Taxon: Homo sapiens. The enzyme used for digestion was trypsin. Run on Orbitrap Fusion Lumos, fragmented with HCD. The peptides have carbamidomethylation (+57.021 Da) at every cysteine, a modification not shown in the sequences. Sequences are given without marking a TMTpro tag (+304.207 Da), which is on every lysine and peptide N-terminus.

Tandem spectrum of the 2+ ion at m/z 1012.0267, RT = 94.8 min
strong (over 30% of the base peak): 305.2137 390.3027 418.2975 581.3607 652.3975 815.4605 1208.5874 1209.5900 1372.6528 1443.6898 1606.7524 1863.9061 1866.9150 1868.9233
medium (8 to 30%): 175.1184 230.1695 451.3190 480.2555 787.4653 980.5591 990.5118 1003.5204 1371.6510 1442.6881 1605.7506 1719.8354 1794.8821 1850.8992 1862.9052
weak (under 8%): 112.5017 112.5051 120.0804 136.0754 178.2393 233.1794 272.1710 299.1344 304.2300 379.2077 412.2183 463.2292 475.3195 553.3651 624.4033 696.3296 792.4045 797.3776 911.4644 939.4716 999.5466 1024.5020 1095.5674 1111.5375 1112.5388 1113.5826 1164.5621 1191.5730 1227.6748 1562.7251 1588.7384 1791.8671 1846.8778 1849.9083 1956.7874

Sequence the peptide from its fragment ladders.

Precursor neutral mass is 2022.039 Da (m/z 1012.0267, charge state 2+).

With water plus a proton (19.018) as the starting point, the y ladder from the C-terminus reads:
y1 175.1184: +156.1006 = R
y3 379.2077: +204.0893 = a gap, perhaps F + G
y4 480.2555: +101.0478 = T
y6 696.3296: +216.0741 = a gap, perhaps D + T, or E + S
y7 797.3776: +101.0480 = T
y9 1024.5020: +227.1244 = a gap, perhaps A + R, or L/I + N, or Q + V
y10 1111.5375: +87.0355 = S
y11 1208.5874: +97.0499 = P
y12 1371.6510: +163.0636 = Y
y13 1442.6881: +71.0371 = A
y14 1605.7506: +163.0625 = Y
The gap from the last y ion to the whole peptide (MH+) is 417.30, which corresponds to L/I with the terminal +304.21

b ladder as read from the N-terminus, with a proton (1.007) as the base:
b1 418.2975: +417.2902 = L/I with the terminal +304.21
b2 581.3607: +163.0632 = Y
b3 652.3975: +71.0368 = A
b4 815.4605: +163.0630 = Y
b6 999.5466: +184.0861 = a gap, perhaps P + S
b7 1113.5826: +114.0360 = N

b 1113.5826 plus y 797.3776 differs from the neutral mass plus two protons by 113.09 = L/I

What the steps support is LYAYPSNLT{216.0741}T{204.0893}R; they leave the rest open. Any L could be I.

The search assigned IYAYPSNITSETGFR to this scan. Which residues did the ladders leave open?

Gap 216.0741 -> SE (216.075)
Gap 204.0893 -> GF (204.090)
Its calculated mass is 2022.038 Da, and the precursor gives 2022.039.

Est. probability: 99%
Annotated peaks:
- F immonium, 120.0804
- Y immonium, 136.0754
- y(1), 175.1184
- internal PSN, 299.1344
- intact tag, 305.2137
- y(3), 379.2077
- a(1), 390.3027
- internal PSNI, 412.2183
- b(1), 418.2975
- y(4)-17, 463.2292
- y(4), 480.2555
- a(2), 553.3651
- b(2), 581.3607
- a(3), 624.4033
- b(3), 652.3975
- y(6), 696.3296
- a(4), 787.4653
- y(7), 797.3776
- b(4), 815.4605
- b(6), 999.5466
- precursor-17^2, 1003.5204
- y(9), 1024.5020
- b(7)-18, 1095.5674
- y(10), 1111.5375
- y(10) iso1, 1112.5388
- b(7), 1113.5826
- y(11), 1208.5874
- y(11) iso1, 1209.5900
- y(12), 1371.6510
- y(13), 1442.6881
- y(14)-17, 1588.7384
- y(14), 1605.7506